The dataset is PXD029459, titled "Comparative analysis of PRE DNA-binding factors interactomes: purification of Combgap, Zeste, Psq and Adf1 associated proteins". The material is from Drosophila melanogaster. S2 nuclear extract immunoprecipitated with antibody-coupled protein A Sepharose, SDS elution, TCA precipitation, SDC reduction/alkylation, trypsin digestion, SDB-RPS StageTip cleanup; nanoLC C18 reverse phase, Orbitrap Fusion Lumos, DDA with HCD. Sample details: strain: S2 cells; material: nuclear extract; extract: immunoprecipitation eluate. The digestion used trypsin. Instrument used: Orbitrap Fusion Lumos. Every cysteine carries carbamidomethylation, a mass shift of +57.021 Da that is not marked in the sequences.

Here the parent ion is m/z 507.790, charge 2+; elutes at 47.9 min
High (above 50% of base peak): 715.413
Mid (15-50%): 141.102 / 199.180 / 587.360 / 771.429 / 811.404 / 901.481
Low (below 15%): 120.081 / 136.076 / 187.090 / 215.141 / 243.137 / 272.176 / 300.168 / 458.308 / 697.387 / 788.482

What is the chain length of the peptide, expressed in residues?
Its length is 8 residues.

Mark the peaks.
y4+: 458.308
y5+: 587.360
y6+: 715.413
y7+: 901.481
b2+: 300.168
y6-H2O+: 697.387
a2+: 272.176

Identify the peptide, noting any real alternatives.
LWQEGILR
Conf.: 99%

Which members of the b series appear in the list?
b2.

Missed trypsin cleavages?
No site was missed.

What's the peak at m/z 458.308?
The annotation at m/z 458.308 is y4+, which stands for the last 4 residues (GILR), charge 1+.